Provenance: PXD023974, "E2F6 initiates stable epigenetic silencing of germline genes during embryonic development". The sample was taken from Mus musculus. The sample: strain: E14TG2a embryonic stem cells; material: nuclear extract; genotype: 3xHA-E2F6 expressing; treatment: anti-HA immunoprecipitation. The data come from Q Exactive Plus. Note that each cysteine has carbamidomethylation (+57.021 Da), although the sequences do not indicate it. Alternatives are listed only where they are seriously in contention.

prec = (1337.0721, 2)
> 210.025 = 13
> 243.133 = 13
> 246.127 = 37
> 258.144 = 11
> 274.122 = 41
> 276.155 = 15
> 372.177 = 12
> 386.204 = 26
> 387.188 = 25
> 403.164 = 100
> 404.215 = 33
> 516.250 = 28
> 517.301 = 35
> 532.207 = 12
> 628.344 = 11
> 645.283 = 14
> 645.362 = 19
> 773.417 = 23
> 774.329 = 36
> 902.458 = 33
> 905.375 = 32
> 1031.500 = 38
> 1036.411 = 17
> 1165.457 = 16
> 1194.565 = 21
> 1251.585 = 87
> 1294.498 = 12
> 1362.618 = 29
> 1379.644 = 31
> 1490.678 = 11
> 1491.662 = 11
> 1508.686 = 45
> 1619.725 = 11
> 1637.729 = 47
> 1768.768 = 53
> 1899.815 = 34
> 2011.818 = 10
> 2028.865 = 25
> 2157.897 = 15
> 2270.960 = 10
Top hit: CLELEEMMEEQGYEEQQIQEK 99%
Modifications: only the fixed ones
Chemical formula: C110H173N27O44S3
Calculated mass: 2672.1292 Da
Error: +0.2 ppm
Intensity explained: 92%
From protein: Serine/arginine repetitive matrix protein 2 (Srrm2, Q8BTI8)
Protein positions: 70-90
Ion assignments: 276.155 -> y2; 404.215 -> y3; 517.301 -> y4; 645.362 -> y5; 773.417 -> y6; 902.458 -> y7; 1031.500 -> y8; 1194.565 -> y9; 1251.585 -> y10; 1379.644 -> y11; 1508.686 -> y12; 1637.729 -> y13; 1768.768 -> y14; 1899.815 -> y15; 2157.897 -> y17; 2270.960 -> y18; 274.122 -> b2; 403.164 -> b3; 516.250 -> b4; 774.329 -> b6; 905.375 -> b7; 1036.411 -> b8; 1165.457 -> b9; 1294.498 -> b10; 258.144 -> y2-H2O; 386.204 -> y3-H2O; 387.188 -> y3-NH3; 1362.618 -> y11-NH3; 1490.678 -> y12-H2O; 1491.662 -> y12-NH3; 1619.725 -> y13-H2O; 246.127 -> a2; 243.133 -> int(LE); 372.177 -> int(ELE)